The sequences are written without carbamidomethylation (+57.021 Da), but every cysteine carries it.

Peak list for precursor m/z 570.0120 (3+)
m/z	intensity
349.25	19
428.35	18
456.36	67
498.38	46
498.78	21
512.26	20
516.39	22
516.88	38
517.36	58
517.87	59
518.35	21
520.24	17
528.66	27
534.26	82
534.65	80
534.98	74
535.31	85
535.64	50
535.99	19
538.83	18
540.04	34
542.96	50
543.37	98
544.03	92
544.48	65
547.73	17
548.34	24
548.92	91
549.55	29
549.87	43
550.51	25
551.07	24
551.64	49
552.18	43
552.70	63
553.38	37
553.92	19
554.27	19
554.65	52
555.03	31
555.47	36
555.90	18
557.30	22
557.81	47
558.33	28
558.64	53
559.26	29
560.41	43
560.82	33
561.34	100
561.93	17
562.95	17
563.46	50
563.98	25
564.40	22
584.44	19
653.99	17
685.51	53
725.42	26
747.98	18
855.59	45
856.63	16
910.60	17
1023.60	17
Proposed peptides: not identified
Precursor neutral mass: 1707.014 Da

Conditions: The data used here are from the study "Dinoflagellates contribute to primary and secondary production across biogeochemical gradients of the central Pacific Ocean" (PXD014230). The sample: organism: marine plankton community; material: particulate biomass on filter; setting: 200 m depth; station: 5. Protein digestion was performed with trypsin. The instrument in this experiment was Orbitrap Fusion. Fragment masses are of low resolution, good to about 0.5 m/z.